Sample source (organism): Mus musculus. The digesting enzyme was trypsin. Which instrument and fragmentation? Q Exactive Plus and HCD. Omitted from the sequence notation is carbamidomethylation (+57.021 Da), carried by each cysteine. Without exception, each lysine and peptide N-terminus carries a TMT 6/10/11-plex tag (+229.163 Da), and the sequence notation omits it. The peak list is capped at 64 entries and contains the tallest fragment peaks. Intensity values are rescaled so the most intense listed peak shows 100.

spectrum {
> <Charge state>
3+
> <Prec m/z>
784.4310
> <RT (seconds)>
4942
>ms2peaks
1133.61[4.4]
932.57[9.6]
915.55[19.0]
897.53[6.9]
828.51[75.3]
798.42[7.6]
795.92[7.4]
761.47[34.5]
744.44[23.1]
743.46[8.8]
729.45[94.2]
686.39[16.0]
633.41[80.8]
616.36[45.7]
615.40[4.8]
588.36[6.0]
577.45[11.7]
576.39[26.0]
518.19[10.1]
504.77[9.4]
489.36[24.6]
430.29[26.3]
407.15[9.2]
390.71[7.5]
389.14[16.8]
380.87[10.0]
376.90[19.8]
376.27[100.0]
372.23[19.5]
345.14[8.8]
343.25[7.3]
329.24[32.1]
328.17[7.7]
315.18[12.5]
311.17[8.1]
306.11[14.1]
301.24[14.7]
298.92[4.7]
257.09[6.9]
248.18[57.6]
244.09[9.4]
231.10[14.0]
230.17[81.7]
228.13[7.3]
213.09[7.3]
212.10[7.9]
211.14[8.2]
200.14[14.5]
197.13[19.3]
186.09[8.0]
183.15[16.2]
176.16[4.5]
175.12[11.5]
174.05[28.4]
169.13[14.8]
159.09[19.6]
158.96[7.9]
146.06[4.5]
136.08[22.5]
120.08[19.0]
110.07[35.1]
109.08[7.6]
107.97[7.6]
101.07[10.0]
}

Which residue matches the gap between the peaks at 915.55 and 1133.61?
A difference of 218.06 is observed; it matches tryptophan (W) with dioxidation, residue mass 218.07.

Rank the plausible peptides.
VTWLVSW(+31.99)TENIQGSIK
Confidence: 90%

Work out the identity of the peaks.
y1 376.27
y2 489.36
y3 576.39
y4 633.41
y5 761.47
b1 329.24
b2 430.29
b3 616.36
b4 729.45
b5 828.51
b6 915.55
b7 1133.61
y4-H2O 615.40
y5-H2O 743.46
y5-NH3 744.44
y5-H2O^2 372.23
b6-H2O 897.53
a1 301.24
a3 588.36
internal-QG 186.09
internal-NI-CO 200.14
internal-TE-H2O 213.09
internal-NI 228.13
internal-TE 231.10
internal-EN 244.09
internal-SW(+31.99) 306.11
internal-TEN 345.14
internal-SW(+31.99)T-H2O 389.14
internal-SW(+31.99)T 407.15
Q immonium 101.07
W immonium 159.09
tag ion 230.17

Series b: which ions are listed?
b1, b2, b3, b4, b5, b6 and b7.

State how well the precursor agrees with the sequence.
The computed m/z is 784.4386; the error is therefore -9.6 ppm.